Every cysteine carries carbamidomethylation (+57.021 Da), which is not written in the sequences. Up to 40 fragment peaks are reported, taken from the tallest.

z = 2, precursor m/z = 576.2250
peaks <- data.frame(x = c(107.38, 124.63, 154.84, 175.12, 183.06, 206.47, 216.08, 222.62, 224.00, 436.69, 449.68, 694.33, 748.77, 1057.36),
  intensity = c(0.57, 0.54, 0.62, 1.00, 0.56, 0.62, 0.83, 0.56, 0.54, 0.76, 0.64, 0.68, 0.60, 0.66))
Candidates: no confident match

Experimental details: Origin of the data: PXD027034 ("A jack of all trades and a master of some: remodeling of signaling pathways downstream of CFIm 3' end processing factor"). The sample is from Homo sapiens. The sample: material: cultured cells (cell line). Instrument | Q Exactive HF.